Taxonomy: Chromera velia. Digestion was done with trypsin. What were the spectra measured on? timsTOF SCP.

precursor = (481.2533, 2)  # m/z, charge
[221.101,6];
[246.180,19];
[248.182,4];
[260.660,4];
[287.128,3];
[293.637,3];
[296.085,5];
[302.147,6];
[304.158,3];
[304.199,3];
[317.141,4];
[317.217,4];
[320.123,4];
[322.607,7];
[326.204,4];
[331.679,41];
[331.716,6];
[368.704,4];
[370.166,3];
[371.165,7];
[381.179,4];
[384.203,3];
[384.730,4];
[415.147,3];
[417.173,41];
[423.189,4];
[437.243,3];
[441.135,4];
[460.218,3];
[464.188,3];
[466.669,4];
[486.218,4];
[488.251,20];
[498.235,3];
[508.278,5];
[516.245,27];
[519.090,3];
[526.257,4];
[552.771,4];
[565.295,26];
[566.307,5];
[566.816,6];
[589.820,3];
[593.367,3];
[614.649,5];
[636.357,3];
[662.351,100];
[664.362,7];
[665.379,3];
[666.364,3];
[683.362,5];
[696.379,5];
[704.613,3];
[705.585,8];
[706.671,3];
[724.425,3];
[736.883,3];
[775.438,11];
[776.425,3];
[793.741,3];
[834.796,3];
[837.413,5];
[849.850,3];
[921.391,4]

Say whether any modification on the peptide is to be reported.
No, none.

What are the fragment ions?
y2 (246.180), y4 (508.278), y5 (565.295), y6 (662.351), y6^2 (331.679), y7 (775.438), internal-PGF (302.147), internal-GFD (320.123), internal-PGFDV (516.245)

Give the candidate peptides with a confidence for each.
GEIPGFDVK, 99%